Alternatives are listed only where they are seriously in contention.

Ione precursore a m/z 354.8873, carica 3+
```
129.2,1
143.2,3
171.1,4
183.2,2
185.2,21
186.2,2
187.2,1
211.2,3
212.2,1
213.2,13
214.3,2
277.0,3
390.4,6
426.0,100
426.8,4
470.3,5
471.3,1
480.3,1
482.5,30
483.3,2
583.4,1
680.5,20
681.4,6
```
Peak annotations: {"470.3": "y3 +HWK", "583.4": "y4 +L", "680.5": "y5 +P", "390.4": "y6 2+ +V", "426.0": "y7 2+ +A", "482.5": "y8 2+ +L", "213.2": "b2 +VL", "480.3": "b5 +AVP", "185.2": "a2", "471.3": "y3 13C", "681.4": "y5 13C"}
Best candidate: VLAVPLHWK
Conf.: confident
Modified residues: none; Molecular formula: C53H83N13O10; Intensity explained: 88%; Cleavages seen: 6 of 8; From protein: NtrC family transcriptional regulator (B9G79_09635, A0A1Z3N8Q0); Location: 119-127; Protein's organism: Bdellovibrio bacteriovorus; Precursor neutral mass: 1061.640 Da; Order not shown by the fragments: H7-K9

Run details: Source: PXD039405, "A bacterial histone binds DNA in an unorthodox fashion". Sample details: organism: Bdellovibrio bacteriovorus; material: cells; extract: sucrose gradient top fraction (soluble cytosolic proteins); method: LTQ Orbitrap Velos, CID, 120 min stepped gradient. The peptides result from digestion with trypsin. Fragmentation was done with CID. MS2 resolution: low (0.5 m/z tolerance).